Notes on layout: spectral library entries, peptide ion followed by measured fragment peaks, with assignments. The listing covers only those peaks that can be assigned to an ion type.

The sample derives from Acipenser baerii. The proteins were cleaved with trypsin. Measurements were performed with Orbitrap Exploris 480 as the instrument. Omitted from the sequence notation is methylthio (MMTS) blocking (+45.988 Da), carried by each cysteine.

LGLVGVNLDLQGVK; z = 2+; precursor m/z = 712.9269
- 1141.660 -> 0.27 "y11"
- 1042.590 -> 1.00 "y10"
- 985.567 -> 0.15 "y9"
- 886.503 -> 0.44 "y8"
- 772.463 -> 0.11 "y7"
- 659.374 -> 0.17 "y6"
- 544.347 -> 0.15 "y5"
- 431.260 -> 0.08 "y4"
- 303.202 -> 0.07 "y3"
- 284.197 -> 0.44 "b3"
- 228.135 -> 0.07 "int(NL)"
- 171.113 -> 0.14 "b2"
- 157.097 -> 0.05 "int(VG)"
- 143.118 -> 0.05 "a2"
- 129.101 -> 0.21 "y1-H2O"
- 101.070 -> 0.08 "imm. Q"
Match confidence: confident

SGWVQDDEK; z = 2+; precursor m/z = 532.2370
- 919.427 -> 0.09 "y7"
- 733.336 -> 0.66 "y6"
- 634.262 -> 0.33 "y5"
- 617.240 -> 0.22 "y5-NH3"
- 506.213 -> 0.14 "y4"
- 458.188 -> 0.04 "int(VQDD)"
- 331.139 -> 0.25 "b3"
- 276.154 -> 0.13 "y2"
- 159.091 -> 1.00 "imm. W"
- 147.113 -> 0.27 "y1"
- 145.061 -> 0.09 "b2"
- 117.066 -> 0.07 "a2"
- 101.070 -> 0.17 "imm. Q"
Match confidence: confident

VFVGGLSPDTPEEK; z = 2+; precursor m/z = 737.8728
- 1228.607 -> 0.64 "y12"
- 1129.540 -> 1.00 "y11"
- 1072.518 -> 0.28 "y10"
- 902.407 -> 0.85 "y8"
- 815.378 -> 0.97 "y7"
- 603.298 -> 0.32 "y5"
- 502.251 -> 0.56 "y4"
- 258.144 -> 0.09 "y2-H2O"
- 247.144 -> 0.80 "b2"
- 219.149 -> 0.74 "a2"
- 129.101 -> 0.88 "y1-H2O"
- 120.080 -> 0.59 "imm. F"
Match confidence: confident

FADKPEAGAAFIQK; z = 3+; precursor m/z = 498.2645
- 1031.554 -> 0.18 "y10"
- 887.429 -> 0.03 "b9"
- 606.362 -> 0.07 "y5"
- 535.324 -> 0.07 "y4"
- 516.280 -> 0.04 "y10(2+)"
- 388.255 -> 0.06 "y3"
- 298.138 -> 0.04 "int(PEA)"
- 275.171 -> 0.06 "y2"
- 258.143 -> 0.07 "y2-NH3"
- 244.129 -> 0.05 "int(DK)"
- 219.112 -> 0.06 "b2"
- 191.118 -> 0.14 "a2"
- 147.110 -> 0.07 "y1"
- 120.081 -> 1.00 "imm. F"
Match confidence: confident